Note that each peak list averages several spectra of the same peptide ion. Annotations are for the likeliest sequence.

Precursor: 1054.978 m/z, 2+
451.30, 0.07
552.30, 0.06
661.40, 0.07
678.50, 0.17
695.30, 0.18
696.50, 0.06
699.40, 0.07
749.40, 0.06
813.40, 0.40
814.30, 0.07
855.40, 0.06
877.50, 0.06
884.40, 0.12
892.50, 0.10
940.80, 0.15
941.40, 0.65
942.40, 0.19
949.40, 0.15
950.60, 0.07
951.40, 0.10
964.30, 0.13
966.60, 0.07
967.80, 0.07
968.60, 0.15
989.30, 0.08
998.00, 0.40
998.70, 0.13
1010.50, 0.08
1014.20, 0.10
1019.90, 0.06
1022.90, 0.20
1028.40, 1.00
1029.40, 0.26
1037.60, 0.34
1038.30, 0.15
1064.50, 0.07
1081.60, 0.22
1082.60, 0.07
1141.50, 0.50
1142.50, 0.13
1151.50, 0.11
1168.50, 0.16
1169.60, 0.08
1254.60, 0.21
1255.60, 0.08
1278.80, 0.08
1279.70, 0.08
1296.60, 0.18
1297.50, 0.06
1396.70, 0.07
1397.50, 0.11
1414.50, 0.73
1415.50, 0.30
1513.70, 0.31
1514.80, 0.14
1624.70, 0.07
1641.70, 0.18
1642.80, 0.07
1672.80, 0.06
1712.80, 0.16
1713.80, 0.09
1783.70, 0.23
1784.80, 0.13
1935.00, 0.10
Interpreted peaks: 552.30 -> y(4)+, 699.40 -> y(5)+, 813.40 -> y(6)+, 884.40 -> y(7)+, 941.40 -> y(8)+, 1028.40 -> y(9)+, 1141.50 -> y(10)+, 1254.60 -> y(11)+, 1414.50 -> y(12)+, 1513.70 -> y(13)+, 1641.70 -> y(14)+, 1712.80 -> y(15)+, 1783.70 -> y(16)+, 892.50 -> y(16)++, 949.40 -> y(17)++, 998.00 -> y(18)++, 695.30 -> b(7)+, 855.40 -> b(8)+, 968.60 -> b(9)+, 1081.60 -> b(10)+, 1168.50 -> b(11)+, 1296.60 -> b(13)+, 1672.80 -> b(16)+, 1010.50 -> y(9)-H2O+, 1396.70 -> y(12)-H2O+, 1397.50 -> y(12)-NH3+, 1624.70 -> y(14)-NH3+, 451.30 -> b(5)-NH3+, 951.40 -> b(9)-NH3+, 1064.50 -> b(10)-NH3+, 1151.50 -> b(11)-NH3+, 814.30 -> y(6)+ M+1, 942.40 -> y(8)+ M+1, 1029.40 -> y(9)+ M+1, 1082.60 -> b(10)+ M+1, 1142.50 -> y(10)+ M+1, 1169.60 -> b(11)+ M+1, 1255.60 -> y(11)+ M+1, 1297.50 -> b(13)+ M+1, 1415.50 -> y(12)+ M+1, 1514.80 -> y(13)+ M+1, 1642.80 -> y(14)+ M+1, 1713.80 -> y(15)+ M+1, 1784.80 -> y(16)+ M+1
Proposed peptide: NPNAAQVC[Carbamidomethyl]ILSGANM[Oxidation]DFDR (99%)
Mods: carbamidomethylation on C8 and oxidation on M15; Elemental formula: C86H137N27O31S2; Theoretical neutral mass: 2107.9415 Da; Cleavages seen: 16 of 18; Protein match: Threonine dehydratase, mitochondrial (SPBC1677.03c, O94634); Taxon: Schizosaccharomyces pombe; Stretches of unproven order: F17-R19

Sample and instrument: Sample source (organism): Schizosaccharomyces pombe. Fragmentation type: CID. Fragments were measured at unit resolution, so match them within 0.5 m/z.